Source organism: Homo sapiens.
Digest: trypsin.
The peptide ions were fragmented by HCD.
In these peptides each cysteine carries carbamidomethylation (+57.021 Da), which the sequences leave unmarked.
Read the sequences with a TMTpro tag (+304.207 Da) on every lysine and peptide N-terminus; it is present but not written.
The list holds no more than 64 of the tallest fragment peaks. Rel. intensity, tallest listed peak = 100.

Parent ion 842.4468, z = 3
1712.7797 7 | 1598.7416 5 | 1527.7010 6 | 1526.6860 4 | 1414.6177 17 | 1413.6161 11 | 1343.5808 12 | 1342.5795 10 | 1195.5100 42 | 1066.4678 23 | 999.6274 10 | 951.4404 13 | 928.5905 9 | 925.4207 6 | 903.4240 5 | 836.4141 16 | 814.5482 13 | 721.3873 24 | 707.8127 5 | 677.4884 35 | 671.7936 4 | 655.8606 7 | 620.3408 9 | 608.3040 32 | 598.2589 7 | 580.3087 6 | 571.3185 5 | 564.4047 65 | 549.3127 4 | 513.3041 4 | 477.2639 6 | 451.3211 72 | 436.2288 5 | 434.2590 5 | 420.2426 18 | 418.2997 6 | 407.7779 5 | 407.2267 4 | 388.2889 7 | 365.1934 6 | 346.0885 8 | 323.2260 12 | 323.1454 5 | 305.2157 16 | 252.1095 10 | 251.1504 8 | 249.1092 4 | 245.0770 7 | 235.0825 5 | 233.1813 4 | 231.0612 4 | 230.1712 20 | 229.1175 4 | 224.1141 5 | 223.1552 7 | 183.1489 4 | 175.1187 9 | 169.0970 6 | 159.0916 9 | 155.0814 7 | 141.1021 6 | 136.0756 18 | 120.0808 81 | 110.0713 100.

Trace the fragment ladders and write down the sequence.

From precursor m/z 842.4468 and charge 3+, the neutral mass comes to 2524.319 Da.

y-ion ladder, read starting at the C-terminus, from H2O plus a proton (19.018):
y1 451.3211: +432.3033 = K(+304.21)
y2 564.4047: +113.0836 = L/I
y3 677.4884: +113.0837 = L/I
y4 814.5482: +137.0598 = H
y5 928.5905: +114.0423 = N
y6 999.6274: +71.0369 = A
The last y ion falls 1525.70 short of MH+, which corresponds to unidentified residues

Take a proton (1.007) as the start and read the b series from the N-terminus:
b1 420.2426: +419.2353 = D with the terminal +304.21
b2 477.2639: +57.0213 = G
b3 608.3040: +131.0401 = M
b4 721.3873: +113.0833 = L/I
b5 836.4141: +115.0268 = D
b6 951.4404: +115.0263 = D
b7 1066.4678: +115.0274 = D
b8 1195.5100: +129.0422 = E
b9 1342.5795: +147.0695 = F
b10 1413.6161: +71.0366 = A

Across the two ladders, b 1413.6161 to the complement of y 999.6274: 113.09 = L/I

Assigned peptide DGMLDDDEFALANHLIK, theoretical mass 2524.313 Da. These steps cannot tell L from I.

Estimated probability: 0.99
Peak assignments: 110.0713 is H immonium, 120.0808 is F immonium, 223.1552 is int(HL-CO), 224.1141 is int(NH-CO), 229.1175 is int(LD), 231.0612 is int(DD), 245.0770 is int(DE), 251.1504 is int(HL), 252.1095 is int(NH), 305.2157 is intact tag, 323.1454 is int(ANH), 346.0885 is int(DDD), 365.1934 is int(NHL), 407.7779 is y_4++, 420.2426 is b_1, 436.2288 is int(LANH), 451.3211 is y_1, 477.2639 is b_2, 564.4047 is y_2, 580.3087 is a_3, 608.3040 is b_3, 677.4884 is y_3, 721.3873 is b_4, 814.5482 is y_4, 836.4141 is b_5, 928.5905 is y_5, 951.4404 is b_6, 999.6274 is y_6, 1066.4678 is b_7, 1195.5100 is b_8, 1342.5795 is b_9, 1343.5808 is b_9 13C, 1413.6161 is b_10, 1414.6177 is b_10 13C